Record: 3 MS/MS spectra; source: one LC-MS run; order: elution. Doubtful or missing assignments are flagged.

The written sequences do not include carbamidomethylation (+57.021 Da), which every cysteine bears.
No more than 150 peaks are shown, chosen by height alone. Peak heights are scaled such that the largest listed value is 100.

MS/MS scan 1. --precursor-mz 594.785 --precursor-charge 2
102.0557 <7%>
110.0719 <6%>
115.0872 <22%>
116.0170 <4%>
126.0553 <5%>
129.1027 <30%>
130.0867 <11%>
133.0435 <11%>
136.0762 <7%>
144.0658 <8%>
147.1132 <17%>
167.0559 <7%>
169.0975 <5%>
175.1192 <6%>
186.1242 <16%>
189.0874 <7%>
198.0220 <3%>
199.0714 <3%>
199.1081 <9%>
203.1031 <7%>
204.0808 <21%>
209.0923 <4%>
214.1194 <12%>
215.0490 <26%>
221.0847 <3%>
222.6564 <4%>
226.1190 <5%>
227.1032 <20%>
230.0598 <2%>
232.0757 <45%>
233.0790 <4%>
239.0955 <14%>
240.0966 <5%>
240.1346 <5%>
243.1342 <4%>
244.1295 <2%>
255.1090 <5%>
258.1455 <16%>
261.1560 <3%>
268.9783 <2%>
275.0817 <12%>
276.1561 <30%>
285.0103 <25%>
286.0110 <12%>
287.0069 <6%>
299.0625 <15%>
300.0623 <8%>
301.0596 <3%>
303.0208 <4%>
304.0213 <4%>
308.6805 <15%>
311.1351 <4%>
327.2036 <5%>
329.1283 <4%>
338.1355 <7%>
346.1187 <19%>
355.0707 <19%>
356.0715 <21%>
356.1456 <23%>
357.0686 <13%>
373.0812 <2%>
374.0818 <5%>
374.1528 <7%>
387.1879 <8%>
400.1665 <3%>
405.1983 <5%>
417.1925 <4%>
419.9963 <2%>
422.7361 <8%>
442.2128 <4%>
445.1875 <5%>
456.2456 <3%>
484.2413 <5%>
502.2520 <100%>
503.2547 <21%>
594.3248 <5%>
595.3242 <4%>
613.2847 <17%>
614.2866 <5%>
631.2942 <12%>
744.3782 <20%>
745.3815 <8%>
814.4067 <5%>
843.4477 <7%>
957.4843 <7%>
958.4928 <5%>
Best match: ACNVLEPEEK
Estimated confidence: 99%
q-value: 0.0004
What each peak is: 102.0557 Imm-E; 129.1027 y1-18; 130.0867 y1-17; 133.0435 Imm-C(cam); 147.1132 y1; 186.1242 internal NV-28; 199.1081 internal EP-28; 204.0808 a2; 209.0923 internal EP-18; 214.1194 internal NV; 227.1032 internal EP; 232.0757 b2; 233.0790 b2 M+1; 243.1342 internal LE; 258.1455 y2-18; 275.0817 internal CN; 276.1561 y2; 327.2036 internal NVL; 338.1355 internal EPE-18; 346.1187 b3; 356.1456 internal EPE; 374.1528 internal CNV; 387.1879 y3-18; 405.1983 y3; 417.1925 a4; 445.1875 b4; 456.2456 internal NVLE; 484.2413 y4-18; 502.2520 y4; 503.2547 y4 M+1; 613.2847 y5-18; 614.2866 y5-18 M+1; 631.2942 y5; 744.3782 y6; 745.3815 y6 M+1; 843.4477 y7; 957.4843 y8; 958.4928 y8 M+1

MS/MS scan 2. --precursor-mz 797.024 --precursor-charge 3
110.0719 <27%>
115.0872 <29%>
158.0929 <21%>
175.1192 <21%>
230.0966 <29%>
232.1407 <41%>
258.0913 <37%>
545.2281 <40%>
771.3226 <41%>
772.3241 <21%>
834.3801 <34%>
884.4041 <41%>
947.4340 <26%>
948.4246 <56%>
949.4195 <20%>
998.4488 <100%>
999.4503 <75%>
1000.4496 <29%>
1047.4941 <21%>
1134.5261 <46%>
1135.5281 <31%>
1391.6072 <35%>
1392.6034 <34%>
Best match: NCRNPELNPCSVNAQ(+0.98)CIEGR
Estimated confidence: 85%
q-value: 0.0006
What each peak is: 158.0929 y1-17; 175.1192 y1; 230.0966 internal PC-28; 232.1407 y2; 258.0913 internal PC; 545.2281 b4; 771.3226 b6; 772.3241 b6 M+1; 834.3801 y7; 884.4041 b7; 948.4246 y8; 949.4195 y8 M+1; 998.4488 b8; 999.4503 b8 M+1; 1000.4496 b8 M+2; 1047.4941 y9; 1134.5261 y10; 1135.5281 y10 M+1; 1391.6072 y12; 1392.6034 y12 M+1

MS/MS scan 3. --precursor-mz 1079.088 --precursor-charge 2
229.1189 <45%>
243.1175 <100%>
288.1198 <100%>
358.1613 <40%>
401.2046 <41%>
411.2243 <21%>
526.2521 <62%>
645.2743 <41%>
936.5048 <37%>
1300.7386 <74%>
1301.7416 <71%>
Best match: TADLEDVLPLAEDITTILSK
Estimated confidence: 60%
What each peak is: 229.1189 internal DL; 288.1198 b3; 358.1613 internal DLE; 401.2046 b4; 411.2243 internal PLAE; 526.2521 internal PLAED; 645.2743 b6; 1300.7386 y12; 1301.7416 y12 M+1

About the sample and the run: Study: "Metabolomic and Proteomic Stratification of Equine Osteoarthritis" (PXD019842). The biological material was derived from Equus caballus. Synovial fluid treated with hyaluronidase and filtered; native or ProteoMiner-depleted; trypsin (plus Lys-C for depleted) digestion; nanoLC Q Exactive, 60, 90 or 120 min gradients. Recorded for this sample: material: synovial fluid; extract: ProteoMiner depleted. The proteins had been digested by trypsin. Instrument for these spectra: Q Exactive.